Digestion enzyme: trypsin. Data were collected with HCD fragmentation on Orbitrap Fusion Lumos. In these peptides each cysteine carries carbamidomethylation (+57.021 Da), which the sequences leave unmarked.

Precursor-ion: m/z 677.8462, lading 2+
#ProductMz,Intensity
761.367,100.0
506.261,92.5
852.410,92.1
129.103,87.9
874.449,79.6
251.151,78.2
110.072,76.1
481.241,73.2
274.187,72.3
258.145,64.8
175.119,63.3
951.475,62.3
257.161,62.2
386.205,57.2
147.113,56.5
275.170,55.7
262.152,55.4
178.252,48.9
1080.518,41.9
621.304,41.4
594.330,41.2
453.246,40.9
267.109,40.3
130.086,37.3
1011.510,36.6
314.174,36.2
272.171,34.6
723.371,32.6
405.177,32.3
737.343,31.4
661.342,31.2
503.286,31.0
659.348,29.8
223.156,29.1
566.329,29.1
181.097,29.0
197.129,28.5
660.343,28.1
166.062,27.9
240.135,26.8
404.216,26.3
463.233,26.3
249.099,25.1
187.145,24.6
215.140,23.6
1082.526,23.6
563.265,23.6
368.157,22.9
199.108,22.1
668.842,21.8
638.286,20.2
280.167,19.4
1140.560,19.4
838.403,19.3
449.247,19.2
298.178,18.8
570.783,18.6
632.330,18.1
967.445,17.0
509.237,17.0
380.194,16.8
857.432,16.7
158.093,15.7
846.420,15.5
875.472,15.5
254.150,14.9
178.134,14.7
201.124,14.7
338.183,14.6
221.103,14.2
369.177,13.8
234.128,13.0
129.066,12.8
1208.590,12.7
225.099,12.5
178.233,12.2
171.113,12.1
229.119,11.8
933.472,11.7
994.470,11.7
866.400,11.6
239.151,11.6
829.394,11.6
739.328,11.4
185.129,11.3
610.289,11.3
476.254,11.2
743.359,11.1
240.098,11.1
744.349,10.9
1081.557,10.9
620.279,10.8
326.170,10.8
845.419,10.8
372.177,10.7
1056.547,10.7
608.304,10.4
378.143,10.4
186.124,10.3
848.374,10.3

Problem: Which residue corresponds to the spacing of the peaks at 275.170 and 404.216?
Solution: The residue matching the gap of 129.046 is glutamate (E), residue mass 129.043.

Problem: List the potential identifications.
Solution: LTEHIEEVEQK
Certainty: secure

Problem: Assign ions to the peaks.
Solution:
110.072: H immonium
129.103: y1-H2O+
130.086: y1-NH3+
147.113: y1+
187.145: a2+
197.129: b2-H2O+
201.124: int(EV-CO)
215.140: b2+
223.156: int(HI-CO)
229.119: int(EV)
249.099: int(EH-H2O)
251.151: int(HI)
257.161: y2-H2O+
258.145: y2-NH3+
267.109: int(EH)
275.170: y2+
326.170: b3-H2O+
368.157: int(TEH)
372.177: y6-H2O++
380.194: int(EHI)
386.205: y3-H2O+
404.216: y3+
453.246: a4+
463.233: b4-H2O+
481.241: b4+
503.286: y4+
506.261: y8++
509.237: int(EHIE)
566.329: a5+
570.783: y9++
594.330: b5+
621.304: y10++
632.330: y5+
668.842: parent-H2O++
723.371: b6+
743.359: y6-H2O+
744.349: y6-NH3+
761.367: y6+
852.410: b7+
857.432: y7-NH3+
874.449: y7+
933.472: b8-H2O+
951.475: b8+
994.470: y8-NH3+
1011.510: y8+
1080.518: b9+
1140.560: y9+
1208.590: b10+

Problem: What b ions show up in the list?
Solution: b2, b4, b5, b6, b7, b8, b9 and b10.

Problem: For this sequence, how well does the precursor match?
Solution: The computed m/z is 677.8461; the error is therefore +0.2 ppm.